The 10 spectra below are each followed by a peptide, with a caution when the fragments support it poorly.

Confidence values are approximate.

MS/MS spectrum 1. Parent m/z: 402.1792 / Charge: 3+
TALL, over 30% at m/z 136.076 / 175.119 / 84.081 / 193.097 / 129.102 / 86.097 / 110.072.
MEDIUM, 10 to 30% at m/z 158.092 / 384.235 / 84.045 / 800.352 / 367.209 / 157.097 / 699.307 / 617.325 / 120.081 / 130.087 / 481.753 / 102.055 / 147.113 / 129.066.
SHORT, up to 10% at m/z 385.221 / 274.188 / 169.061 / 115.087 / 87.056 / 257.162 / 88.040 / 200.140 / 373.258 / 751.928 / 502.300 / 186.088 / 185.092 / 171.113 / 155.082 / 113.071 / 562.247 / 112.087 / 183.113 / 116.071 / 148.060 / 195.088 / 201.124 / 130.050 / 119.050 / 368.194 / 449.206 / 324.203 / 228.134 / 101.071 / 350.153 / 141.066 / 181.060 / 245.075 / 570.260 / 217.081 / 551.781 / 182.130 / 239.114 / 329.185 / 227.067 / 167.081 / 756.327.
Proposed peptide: GYSPTHREEE (moderate)
Ions assigned: 148.060 -> y1; 562.247 -> y4; 699.307 -> y5; 350.153 -> y5++; 800.352 -> y6; 449.206 -> y7++; 130.050 -> y1-H2O; 193.097 -> a2; 84.045 -> imm(E-H2O); 102.055 -> imm(E); 110.072 -> imm(H); 112.087 -> imm(R-NH3); 136.076 -> imm(Y)

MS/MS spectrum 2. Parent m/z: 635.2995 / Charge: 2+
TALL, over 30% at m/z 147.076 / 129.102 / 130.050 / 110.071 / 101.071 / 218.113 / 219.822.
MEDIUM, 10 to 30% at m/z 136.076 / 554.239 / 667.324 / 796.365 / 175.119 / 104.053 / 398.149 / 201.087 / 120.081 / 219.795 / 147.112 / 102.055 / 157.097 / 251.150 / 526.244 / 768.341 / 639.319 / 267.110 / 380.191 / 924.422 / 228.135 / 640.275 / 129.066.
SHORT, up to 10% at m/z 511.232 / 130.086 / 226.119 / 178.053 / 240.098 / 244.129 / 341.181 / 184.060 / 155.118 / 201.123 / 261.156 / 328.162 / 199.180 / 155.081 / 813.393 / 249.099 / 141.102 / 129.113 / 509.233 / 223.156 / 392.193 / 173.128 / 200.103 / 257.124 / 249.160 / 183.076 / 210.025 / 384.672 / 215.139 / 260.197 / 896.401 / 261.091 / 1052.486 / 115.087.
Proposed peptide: GVMEHLEQQAQ (very high)
Termini: one end was not made by the enzyme
Ions assigned: 147.076 -> y1; 218.113 -> y2; 157.097 -> b2; 554.239 -> b5; 667.324 -> b6; 796.365 -> b7; 924.422 -> b8; 1052.486 -> b9; 129.066 -> y1-H2O; 130.050 -> y1-NH3; 200.103 -> y2-H2O; 201.087 -> y2-NH3; 328.162 -> y3-H2O; 129.102 -> a2; 526.244 -> a5; 223.156 -> internal HL-CO; 249.099 -> internal EH-H2O; 251.150 -> internal HL; 257.124 -> internal QQ; 261.091 -> internal ME; 267.110 -> internal EH; 380.191 -> internal EHL; 398.149 -> internal MEH; 509.233 -> internal EHLE; 511.232 -> internal MEHL; 101.071 -> imm(Q); 102.055 -> imm(E); 104.053 -> imm(M); 110.071 -> imm(H)

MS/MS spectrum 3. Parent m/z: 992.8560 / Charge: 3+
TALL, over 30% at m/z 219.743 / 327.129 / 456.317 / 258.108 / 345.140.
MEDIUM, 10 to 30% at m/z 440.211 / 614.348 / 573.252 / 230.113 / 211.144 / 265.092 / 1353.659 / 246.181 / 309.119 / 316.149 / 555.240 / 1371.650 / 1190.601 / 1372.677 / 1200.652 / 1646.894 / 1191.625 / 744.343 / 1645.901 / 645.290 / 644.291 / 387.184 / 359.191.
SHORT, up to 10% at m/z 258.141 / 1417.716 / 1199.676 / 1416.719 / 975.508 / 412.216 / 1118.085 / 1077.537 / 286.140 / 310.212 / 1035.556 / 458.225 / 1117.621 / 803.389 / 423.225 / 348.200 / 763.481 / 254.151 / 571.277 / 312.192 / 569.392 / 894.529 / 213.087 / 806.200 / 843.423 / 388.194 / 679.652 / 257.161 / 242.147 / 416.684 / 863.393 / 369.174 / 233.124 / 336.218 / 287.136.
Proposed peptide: [Formyl]-TGASIDAVTESGLTPLHVASFMGHLPIVK (very low)
Ions assigned: 246.181 -> y2; 456.317 -> y4; 569.392 -> y5; 763.481 -> y7; 894.529 -> y8; 1199.676 -> y11; 1645.901 -> y15; 1117.621 -> y21++; 258.108 -> b3; 345.140 -> b4; 458.225 -> b5; 573.252 -> b6; 644.291 -> b7; 327.129 -> b4-H2O; 440.211 -> b5-H2O; 555.240 -> b6-H2O; 230.113 -> a3; 211.144 -> internal PL; 286.140 -> internal DAV; 310.212 -> internal PIV; 312.192 -> internal LTP; 316.149 -> internal SID; 348.200 -> internal PLH; 359.191 -> internal SGLT; 387.184 -> internal ASID; 1646.894 -> y15 M+1

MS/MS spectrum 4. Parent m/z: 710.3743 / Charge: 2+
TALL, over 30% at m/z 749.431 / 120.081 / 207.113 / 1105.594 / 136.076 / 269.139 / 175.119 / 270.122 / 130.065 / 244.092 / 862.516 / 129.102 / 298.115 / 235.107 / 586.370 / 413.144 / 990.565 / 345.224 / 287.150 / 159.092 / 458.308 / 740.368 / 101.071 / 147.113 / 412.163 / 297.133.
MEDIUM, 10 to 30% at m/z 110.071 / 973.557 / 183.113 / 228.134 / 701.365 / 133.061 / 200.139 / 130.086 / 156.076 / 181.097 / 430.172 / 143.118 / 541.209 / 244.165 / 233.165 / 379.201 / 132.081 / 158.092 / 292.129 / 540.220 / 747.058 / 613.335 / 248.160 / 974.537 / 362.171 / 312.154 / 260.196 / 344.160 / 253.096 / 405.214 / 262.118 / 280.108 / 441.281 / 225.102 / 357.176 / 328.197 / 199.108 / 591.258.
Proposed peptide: QWDQLYQLGLR (very high)
Termini: one end was not made by the enzyme
Ions assigned: 175.119 -> y1; 345.224 -> y3; 458.308 -> y4; 586.370 -> y5; 749.431 -> y6; 862.516 -> y7; 990.565 -> y8; 1105.594 -> y9; 430.172 -> b3; 158.092 -> y1-NH3; 328.197 -> y3-NH3; 441.281 -> y4-NH3; 297.133 -> b2-H2O; 298.115 -> b2-NH3; 412.163 -> b3-H2O; 413.144 -> b3-NH3; 540.220 -> b4-H2O; 541.209 -> b4-NH3; 101.071 -> a1; 287.150 -> a2; 701.365 -> p-H2O++; 244.092 -> internal DQ; 292.129 -> internal YQ; 357.176 -> internal DQL; 405.214 -> internal QLY; 136.076 -> imm(Y); 159.092 -> imm(W)

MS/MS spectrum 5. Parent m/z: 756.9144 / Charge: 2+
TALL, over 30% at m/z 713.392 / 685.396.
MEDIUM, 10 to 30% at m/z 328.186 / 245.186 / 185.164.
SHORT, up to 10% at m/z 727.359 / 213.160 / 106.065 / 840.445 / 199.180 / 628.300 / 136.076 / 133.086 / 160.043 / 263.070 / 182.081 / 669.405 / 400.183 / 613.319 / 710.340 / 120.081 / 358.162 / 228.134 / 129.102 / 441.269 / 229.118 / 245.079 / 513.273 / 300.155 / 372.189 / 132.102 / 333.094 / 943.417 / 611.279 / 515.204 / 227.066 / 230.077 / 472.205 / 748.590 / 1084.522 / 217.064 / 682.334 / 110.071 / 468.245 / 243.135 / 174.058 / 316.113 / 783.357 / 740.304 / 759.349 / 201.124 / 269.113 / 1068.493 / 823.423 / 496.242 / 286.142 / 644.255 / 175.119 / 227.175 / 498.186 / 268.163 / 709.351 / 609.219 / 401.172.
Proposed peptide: IVDLGDNLEDALIL (very high)
Termini: one end was not made by the enzyme
Ions assigned: 132.102 -> y1; 245.186 -> y2; 213.160 -> b2; 328.186 -> b3; 441.269 -> b4; 613.319 -> b6; 727.359 -> b7; 840.445 -> b8; 1084.522 -> b10; 227.175 -> y2-H2O; 709.351 -> b7-H2O; 710.340 -> b7-NH3; 823.423 -> b8-NH3; 185.164 -> a2; 286.142 -> internal DLG; 300.155 -> internal DAL; 316.113 -> internal EDA; 358.162 -> internal LED; 400.183 -> internal LGDN; 472.205 -> internal DNLE

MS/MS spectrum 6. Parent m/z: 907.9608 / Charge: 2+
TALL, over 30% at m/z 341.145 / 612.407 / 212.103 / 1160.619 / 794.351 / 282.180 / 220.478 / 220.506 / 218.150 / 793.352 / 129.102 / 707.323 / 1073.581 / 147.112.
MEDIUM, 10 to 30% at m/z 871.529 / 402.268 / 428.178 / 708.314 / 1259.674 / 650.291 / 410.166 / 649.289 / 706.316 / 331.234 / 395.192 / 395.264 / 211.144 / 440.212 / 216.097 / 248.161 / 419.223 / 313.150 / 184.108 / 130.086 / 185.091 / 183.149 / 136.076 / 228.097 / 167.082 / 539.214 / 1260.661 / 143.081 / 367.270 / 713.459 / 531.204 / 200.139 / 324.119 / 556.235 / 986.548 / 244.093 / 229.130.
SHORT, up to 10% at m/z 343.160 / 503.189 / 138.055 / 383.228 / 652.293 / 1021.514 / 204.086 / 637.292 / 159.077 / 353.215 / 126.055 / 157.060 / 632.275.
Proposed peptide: GASPNEVSSDGTTPLAIAK (very high)
Termini: one end was not made by the enzyme
Ions assigned: 147.112 -> y1; 218.150 -> y2; 331.234 -> y3; 402.268 -> y4; 612.407 -> y6; 713.459 -> y7; 871.529 -> y9; 986.548 -> y10; 1073.581 -> y11; 1160.619 -> y12; 1259.674 -> y13; 216.097 -> b3; 313.150 -> b4; 556.235 -> b6; 129.102 -> y1-H2O; 130.086 -> y1-NH3; 200.139 -> y2-H2O; 410.166 -> b5-NH3; 637.292 -> b7-H2O; 282.180 -> internal PLA; 341.145 -> internal PNE; 343.160 -> internal NEV; 383.228 -> internal TPLA; 395.264 -> internal PLAI; 428.178 -> internal SPNE; 440.212 -> internal PNEV

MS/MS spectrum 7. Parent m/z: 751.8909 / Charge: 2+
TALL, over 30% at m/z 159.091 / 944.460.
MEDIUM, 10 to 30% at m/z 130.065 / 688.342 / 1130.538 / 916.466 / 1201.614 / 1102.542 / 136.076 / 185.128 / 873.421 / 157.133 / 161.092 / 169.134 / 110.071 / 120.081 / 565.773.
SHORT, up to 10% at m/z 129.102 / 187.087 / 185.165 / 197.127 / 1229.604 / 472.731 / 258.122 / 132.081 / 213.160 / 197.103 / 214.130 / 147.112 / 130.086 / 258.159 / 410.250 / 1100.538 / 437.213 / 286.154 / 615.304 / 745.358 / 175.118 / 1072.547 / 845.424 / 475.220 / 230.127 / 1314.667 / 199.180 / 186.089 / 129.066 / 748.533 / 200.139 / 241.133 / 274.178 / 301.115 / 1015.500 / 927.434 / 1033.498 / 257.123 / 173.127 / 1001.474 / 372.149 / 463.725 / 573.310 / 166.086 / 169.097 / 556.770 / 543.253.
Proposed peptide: GRPVYDGQAWVLAA (very high)
Termini: one end was not made by the enzyme
Ions assigned: 161.092 -> y2; 274.178 -> y3; 214.130 -> b2; 410.250 -> b4; 573.310 -> b5; 688.342 -> b6; 745.358 -> b7; 873.421 -> b8; 437.213 -> b8++; 944.460 -> b9; 472.731 -> b9++; 1130.538 -> b10; 565.773 -> b10++; 1229.604 -> b11; 615.304 -> b11++; 197.103 -> b2-NH3; 927.434 -> b9-NH3; 463.725 -> b9-H2O++; 556.770 -> b10-H2O++; 845.424 -> a8; 916.466 -> a9; 1102.542 -> a10; 1201.614 -> a11; 157.133 -> internal LA-CO; 169.134 -> internal PV-CO; 185.128 -> internal LA; 185.165 -> internal VL-CO; 186.089 -> internal GQ; 197.127 -> internal PV; 213.160 -> internal VL; 230.127 -> internal AW-CO; 257.123 -> internal GQA; 258.122 -> internal AW; 258.159 -> internal WV-CO; 286.154 -> internal WV; 301.115 -> internal DGQ; 372.149 -> internal DGQA; 475.220 -> internal PVYD; 136.076 -> imm(Y); 159.091 -> imm(W)

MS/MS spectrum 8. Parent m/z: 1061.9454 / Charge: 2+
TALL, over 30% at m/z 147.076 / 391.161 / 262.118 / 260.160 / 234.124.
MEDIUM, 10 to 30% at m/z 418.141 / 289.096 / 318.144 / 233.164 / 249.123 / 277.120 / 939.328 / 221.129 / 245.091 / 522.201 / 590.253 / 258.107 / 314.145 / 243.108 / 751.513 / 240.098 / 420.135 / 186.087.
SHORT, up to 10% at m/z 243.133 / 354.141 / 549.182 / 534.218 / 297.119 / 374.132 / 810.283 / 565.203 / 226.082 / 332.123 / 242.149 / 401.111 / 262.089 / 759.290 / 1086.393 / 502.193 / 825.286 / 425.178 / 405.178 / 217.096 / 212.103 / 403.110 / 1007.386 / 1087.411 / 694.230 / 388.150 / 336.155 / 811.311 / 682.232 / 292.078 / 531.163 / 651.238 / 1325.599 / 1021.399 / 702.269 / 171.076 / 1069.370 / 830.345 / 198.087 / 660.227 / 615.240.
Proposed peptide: NFEMC[Carbamidomethyl]QEFEQNASTFLQ (very high)
Termini: one end was not made by the enzyme
Ions assigned: 147.076 -> y1; 260.160 -> y2; 262.118 -> b2; 391.161 -> b3; 522.201 -> b4; 682.232 -> b5; 810.283 -> b6; 939.328 -> b7; 1086.393 -> b8; 242.149 -> y2-H2O; 243.133 -> y2-NH3; 245.091 -> b2-NH3; 374.132 -> b3-NH3; 1069.370 -> b8-NH3; 234.124 -> a2; 186.087 -> internal NA; 221.129 -> internal TF-CO; 240.098 -> internal QE-H2O; 243.108 -> internal QN; 249.123 -> internal TF; 258.107 -> internal QE; 277.120 -> internal FE; 289.096 -> internal C[Carbamidomethyl]Q; 292.078 -> internal MC[Carbamidomethyl]; 314.145 -> internal QNA; 318.144 -> internal STF-H2O; 336.155 -> internal STF; 405.178 -> internal QEF; 418.141 -> internal C[Carbamidomethyl]QE; 420.135 -> internal MC[Carbamidomethyl]Q; 534.218 -> internal QEFE; 549.182 -> internal EMC[Carbamidomethyl]Q; 565.203 -> internal C[Carbamidomethyl]QEF

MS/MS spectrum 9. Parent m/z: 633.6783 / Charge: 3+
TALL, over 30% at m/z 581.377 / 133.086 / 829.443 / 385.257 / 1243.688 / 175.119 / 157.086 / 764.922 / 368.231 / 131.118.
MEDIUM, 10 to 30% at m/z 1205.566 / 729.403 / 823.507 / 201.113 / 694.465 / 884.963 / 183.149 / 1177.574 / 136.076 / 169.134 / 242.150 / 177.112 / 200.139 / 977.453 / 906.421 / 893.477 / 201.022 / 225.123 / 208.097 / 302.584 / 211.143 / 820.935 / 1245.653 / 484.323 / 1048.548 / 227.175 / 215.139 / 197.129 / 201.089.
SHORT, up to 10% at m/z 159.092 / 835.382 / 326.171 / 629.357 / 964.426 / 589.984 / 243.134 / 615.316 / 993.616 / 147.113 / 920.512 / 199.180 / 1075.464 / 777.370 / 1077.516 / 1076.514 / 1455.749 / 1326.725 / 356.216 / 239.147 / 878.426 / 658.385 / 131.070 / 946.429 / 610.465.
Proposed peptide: LQEAAELEAVELPVPIR, carrying a sodium ion in place of a proton (+21.982 Da) at an undetermined site (high)
Ions assigned: 175.119 -> y1; 385.257 -> y3; 484.323 -> y4; 581.377 -> y5; 694.465 -> y6; 823.507 -> y7; 993.616 -> y9; 629.357 -> y11++; 729.403 -> y13++; 764.922 -> y14++; 829.443 -> y15++; 893.477 -> y16++; 242.150 -> b2; 906.421 -> b8; 977.453 -> b9; 1076.514 -> b10; 1205.566 -> b11; 368.231 -> y3-NH3; 820.935 -> y15-NH3++; 884.963 -> y16-NH3++; 225.123 -> b2-NH3; 878.426 -> a8; 1177.574 -> a11; 169.134 -> internal PV-CO; 183.149 -> internal LP-CO; 197.129 -> internal PV; 201.089 -> internal EA; 211.143 -> internal LP; 215.139 -> internal EL-CO; 243.134 -> internal EL; 1077.516 -> b10 M+1

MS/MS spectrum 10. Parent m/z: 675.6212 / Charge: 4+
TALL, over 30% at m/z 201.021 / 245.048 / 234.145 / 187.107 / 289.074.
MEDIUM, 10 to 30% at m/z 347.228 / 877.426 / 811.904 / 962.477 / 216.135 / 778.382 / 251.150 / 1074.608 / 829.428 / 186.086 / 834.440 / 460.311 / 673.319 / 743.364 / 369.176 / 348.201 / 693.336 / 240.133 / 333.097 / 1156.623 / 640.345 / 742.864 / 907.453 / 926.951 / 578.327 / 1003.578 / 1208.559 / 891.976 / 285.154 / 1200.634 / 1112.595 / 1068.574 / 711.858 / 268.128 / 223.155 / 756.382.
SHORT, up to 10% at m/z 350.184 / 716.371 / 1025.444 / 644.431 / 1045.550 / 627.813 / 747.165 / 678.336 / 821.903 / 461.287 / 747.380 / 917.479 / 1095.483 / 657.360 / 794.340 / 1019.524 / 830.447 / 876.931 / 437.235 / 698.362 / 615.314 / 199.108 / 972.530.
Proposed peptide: SVQGVTPLHLAAQEGHAEMVALLLSK (high)
Termini: one end was not made by the enzyme
Ions assigned: 234.145 -> y2; 347.228 -> y3; 460.311 -> y4; 644.431 -> y6; 1003.578 -> y9; 1074.608 -> y10; 834.440 -> y16++; 187.107 -> b2; 716.371 -> b14++; 747.380 -> b22+++; 216.135 -> y2-H2O; 1019.524 -> b20-H2O++; 285.154 -> internal VQG; 348.201 -> internal PLH; 461.287 -> internal PLHL

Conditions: The digestion used trypsin. MS2 spectra: HCD, acquired on Q Exactive HF.